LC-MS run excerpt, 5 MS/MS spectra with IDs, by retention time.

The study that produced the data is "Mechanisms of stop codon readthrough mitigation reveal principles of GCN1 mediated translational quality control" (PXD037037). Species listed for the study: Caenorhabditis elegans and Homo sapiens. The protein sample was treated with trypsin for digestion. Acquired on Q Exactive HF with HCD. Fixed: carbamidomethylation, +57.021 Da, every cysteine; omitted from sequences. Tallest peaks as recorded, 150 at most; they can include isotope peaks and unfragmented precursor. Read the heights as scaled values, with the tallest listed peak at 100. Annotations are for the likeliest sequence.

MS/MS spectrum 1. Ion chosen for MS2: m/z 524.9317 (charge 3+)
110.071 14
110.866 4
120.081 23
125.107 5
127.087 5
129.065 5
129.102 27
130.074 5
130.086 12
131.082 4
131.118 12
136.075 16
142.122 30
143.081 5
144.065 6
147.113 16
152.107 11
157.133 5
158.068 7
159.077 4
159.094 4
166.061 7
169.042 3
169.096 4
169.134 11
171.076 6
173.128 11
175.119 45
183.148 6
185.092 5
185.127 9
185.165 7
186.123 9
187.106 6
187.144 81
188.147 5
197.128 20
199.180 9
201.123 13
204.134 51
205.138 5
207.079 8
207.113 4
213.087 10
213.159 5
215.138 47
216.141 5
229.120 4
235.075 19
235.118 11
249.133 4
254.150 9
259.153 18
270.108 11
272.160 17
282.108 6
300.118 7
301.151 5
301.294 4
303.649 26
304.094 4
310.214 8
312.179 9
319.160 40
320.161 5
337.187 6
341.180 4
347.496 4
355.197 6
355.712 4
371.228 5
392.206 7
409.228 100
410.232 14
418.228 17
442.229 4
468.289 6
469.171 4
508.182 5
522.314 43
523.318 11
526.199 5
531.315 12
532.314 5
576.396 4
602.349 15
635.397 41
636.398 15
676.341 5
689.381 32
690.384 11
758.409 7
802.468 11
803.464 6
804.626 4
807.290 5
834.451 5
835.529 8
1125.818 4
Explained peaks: 110.071 is imm. H, 120.081 is imm. F, 171.076 is b2-CH4SO, 175.119 is y1, 207.079 is a2, 235.075 is b2, 270.108 is internal-GPD, 282.108 is internal-PDS-H2O, 300.118 is internal-PDS, 304.094 is b3-H2O, 312.179 is y2, 392.206 is y3-NH3, 409.228 is y3, 410.232 is y3 iso1, 469.171 is b4, 508.182 is b5-H2O, 522.314 is y4, 523.318 is y4 iso1, 635.397 is y5, 636.398 is y5 iso1, 807.290 is b8-H2O, 835.529 is y7
Proposed sequence: M[+15.9949]SSFGPDSLLLPHR
Probability: 0.99
Formula: C69H109N19O21S; Calculated monoisotopic mass: 1571.7766 Da; Precursor error: -2.1 ppm; Cleavages seen: 8 of 13; Stretches of unproven order: M1-S2, S3-F4, G5-D7, S8-L9

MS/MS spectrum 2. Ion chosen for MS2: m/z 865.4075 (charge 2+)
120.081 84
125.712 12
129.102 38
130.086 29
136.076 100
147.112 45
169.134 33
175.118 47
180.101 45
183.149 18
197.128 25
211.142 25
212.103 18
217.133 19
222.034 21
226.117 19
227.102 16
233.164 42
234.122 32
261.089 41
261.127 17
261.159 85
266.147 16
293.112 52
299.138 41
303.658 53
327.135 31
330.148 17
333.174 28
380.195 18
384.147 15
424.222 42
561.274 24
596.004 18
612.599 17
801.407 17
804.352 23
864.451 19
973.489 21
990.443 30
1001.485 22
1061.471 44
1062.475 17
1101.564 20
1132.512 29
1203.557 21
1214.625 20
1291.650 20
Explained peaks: 120.081 is imm. F, 175.118 is y1, 212.103 is internal-PGG, 217.133 is a2, 226.117 is internal-GPA, 561.274 is y4, 804.352 is y7, 990.443 is y8, 1061.471 is y9, 1062.475 is y9 iso1, 1132.512 is y10, 1203.557 is y11
Proposed sequence: FPGGPAAAAWAGDEAWR
Probability: 0.90
Formula: C80H108N22O22; Calculated monoisotopic mass: 1728.8009 Da; Precursor error: -0.2 ppm; Cleavages seen: 7 of 16; Stretches of unproven order: F1-A6, A11-D13, E14-W16

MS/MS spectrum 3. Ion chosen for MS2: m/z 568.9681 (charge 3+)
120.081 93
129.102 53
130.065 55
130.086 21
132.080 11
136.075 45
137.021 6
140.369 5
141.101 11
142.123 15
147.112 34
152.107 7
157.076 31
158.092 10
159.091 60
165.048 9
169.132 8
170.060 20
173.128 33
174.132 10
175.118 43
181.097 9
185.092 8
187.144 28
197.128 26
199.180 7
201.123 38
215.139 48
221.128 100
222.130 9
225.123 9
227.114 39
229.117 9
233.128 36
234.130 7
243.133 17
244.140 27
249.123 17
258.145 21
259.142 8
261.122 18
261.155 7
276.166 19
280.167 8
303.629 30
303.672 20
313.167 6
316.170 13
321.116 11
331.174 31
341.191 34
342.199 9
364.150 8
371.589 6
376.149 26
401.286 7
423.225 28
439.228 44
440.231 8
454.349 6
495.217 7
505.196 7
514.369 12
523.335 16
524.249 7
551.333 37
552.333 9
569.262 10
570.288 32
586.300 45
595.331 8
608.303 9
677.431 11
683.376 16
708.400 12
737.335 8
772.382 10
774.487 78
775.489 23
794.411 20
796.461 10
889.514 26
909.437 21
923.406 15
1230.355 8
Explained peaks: 120.081 is imm. F, 129.102 is y1-H2O, 130.086 is y1-NH3, 147.112 is y1, 227.114 is b2-NH3, 244.140 is b2, 258.145 is y2-H2O, 276.166 is b5^2+, 341.191 is b3, 342.199 is y5^2+, 423.225 is y3, 523.335 is a5, 551.333 is b5, 552.333 is b5 iso1, 683.376 is y5, 794.411 is b7, 796.461 is y6, 909.437 is b8
Proposed sequence: SRPPLQDDLLFFEK
Probability: 0.99
Formula: C79H121N19O23; Calculated monoisotopic mass: 1703.8883 Da; Precursor error: -3.4 ppm; Cleavages seen: 8 of 13; Stretches of unproven order: S1-R2, P4-L5, Q6-D7, L10-F11, F12-E13
Probable second peptide in the scan: TFDPYIIIR, 2+, precursor 569.32. Ions: 175.118 is y1, 249.123 is b2, 364.150 is b3, 401.286 is y3, 514.369 is y4, 677.431 is y5, 774.487 is y6, 889.514 is y7

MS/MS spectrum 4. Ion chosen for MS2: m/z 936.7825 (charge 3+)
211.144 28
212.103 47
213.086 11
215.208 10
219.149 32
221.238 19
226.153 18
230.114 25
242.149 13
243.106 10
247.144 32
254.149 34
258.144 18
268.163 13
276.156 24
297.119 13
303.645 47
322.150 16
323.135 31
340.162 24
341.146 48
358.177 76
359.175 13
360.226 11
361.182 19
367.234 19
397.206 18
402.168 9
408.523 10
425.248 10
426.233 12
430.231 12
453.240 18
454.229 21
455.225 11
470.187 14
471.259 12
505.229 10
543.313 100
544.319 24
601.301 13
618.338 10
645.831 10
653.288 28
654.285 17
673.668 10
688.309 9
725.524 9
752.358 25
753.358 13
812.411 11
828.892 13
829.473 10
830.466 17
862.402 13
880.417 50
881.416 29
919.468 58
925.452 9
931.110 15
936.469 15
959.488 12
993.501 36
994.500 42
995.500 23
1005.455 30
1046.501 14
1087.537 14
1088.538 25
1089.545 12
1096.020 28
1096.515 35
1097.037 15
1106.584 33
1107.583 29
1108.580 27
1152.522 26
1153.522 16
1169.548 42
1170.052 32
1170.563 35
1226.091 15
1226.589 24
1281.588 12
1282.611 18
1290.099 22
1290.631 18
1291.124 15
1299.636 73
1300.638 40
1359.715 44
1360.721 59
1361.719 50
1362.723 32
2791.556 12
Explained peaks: 219.149 is a2, 247.144 is b2, 258.144 is y2-H2O, 268.163 is internal-PAV, 276.156 is y2, 323.135 is internal-PNE-H2O, 341.146 is internal-PNE, 358.177 is internal-PLM[+15.9949], 360.226 is b3, 397.206 is internal-PAVE, 470.187 is internal-PNEE, 471.259 is b4-H2O, 505.229 is internal-FLED, 543.313 is y5, 544.319 is y5 iso1, 830.466 is y8, 931.110 is precursor-NH3^3+, 959.488 is y9, 1005.455 is b9, 1088.538 is y10, 1089.545 is y10 iso1, 1152.522 is b10, 1153.522 is b10 iso1, 1281.588 is y23^2+, 1282.611 is y12-NH3, 1299.636 is y12, 1300.638 is y12 iso1
Proposed sequence: VFLEDTGQDFPLM[+15.9949]PNEESSLPAVEK
Probability: 0.90
Formula: C124H190N28O44S; Calculated monoisotopic mass: 2807.3211 Da; Precursor error: +1.6 ppm; Cleavages seen: 10 of 24; Stretches of unproven order: V1-F2, E4-D9, P11-M13, P14-N15, S18-L20, P21-V23, E24-K25

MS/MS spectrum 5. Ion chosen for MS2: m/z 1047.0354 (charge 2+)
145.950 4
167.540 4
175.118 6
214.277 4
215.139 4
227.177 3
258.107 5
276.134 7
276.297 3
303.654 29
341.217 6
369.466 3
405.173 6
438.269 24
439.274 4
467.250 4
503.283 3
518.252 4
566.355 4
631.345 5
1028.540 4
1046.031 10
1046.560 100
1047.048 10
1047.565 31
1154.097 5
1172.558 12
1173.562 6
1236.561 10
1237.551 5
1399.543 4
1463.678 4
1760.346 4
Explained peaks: 276.134 is b2, 341.217 is y3, 405.173 is b3, 438.269 is y4, 439.274 is y4 iso1, 518.252 is b4, 631.345 is b5, 1172.558 is y10-CH4SO, 1173.562 is y10-CH4SO iso1, 1236.561 is y10
Proposed sequence: FQELLLLPEDYFM[+15.9949]PPPK
Probability: 0.90
Formula: C101H149N19O27S; Calculated monoisotopic mass: 2092.0591 Da; Precursor error: -1.4 ppm; Cleavages seen: 7 of 16; Stretches of unproven order: F1-Q2, P8-M13, P15-K17